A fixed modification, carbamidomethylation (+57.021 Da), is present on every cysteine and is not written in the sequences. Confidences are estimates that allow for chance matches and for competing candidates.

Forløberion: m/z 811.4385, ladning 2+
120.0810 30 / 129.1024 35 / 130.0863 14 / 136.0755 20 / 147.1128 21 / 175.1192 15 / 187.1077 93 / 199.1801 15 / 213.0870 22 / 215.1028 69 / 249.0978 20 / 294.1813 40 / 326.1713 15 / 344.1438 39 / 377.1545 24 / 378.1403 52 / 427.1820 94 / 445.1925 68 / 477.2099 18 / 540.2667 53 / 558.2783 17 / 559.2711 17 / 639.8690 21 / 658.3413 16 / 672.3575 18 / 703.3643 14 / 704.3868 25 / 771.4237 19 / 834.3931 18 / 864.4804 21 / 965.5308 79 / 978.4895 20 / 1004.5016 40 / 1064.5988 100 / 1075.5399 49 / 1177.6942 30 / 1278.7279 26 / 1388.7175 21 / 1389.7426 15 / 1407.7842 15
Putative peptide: DVETIVTDDKVIFK
Conf.: confident
PTMs: none; Formula: C73H120N16O25; Calculated monoisotopic mass: 1620.8611 Da; Error: +0.9 ppm; Explained intensity: 67%; Cleavages seen: 8 of 13; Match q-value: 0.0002
Interpreted peaks: 120.0810 [immonium F] | 129.1024 [y(1)-H2O] | 130.0863 [y(1)-NH3] | 147.1128 [y(1)] | 187.1077 [a(2)] | 215.1028 [b(2)] | 294.1813 [y(2)] | 344.1438 [b(3)] | 427.1820 [b(4)-H2O] | 445.1925 [b(4)] | 540.2667 [b(5)-H2O] | 558.2783 [b(5)] | 639.8690 [y(11)^2] | 704.3868 [y(12)^2] | 864.4804 [y(7)] | 965.5308 [y(8)] | 1064.5988 [y(9)] | 1177.6942 [y(10)] | 1278.7279 [y(11)] | 1407.7842 [y(12)]

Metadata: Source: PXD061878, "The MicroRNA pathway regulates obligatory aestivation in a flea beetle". Organism(s): Psylliodes chrysocephalus. Sample conditions: material: whole body, adult females (pool of 4). Digest: trypsin. Note that the data were acquired on Q Exactive with HCD fragmentation.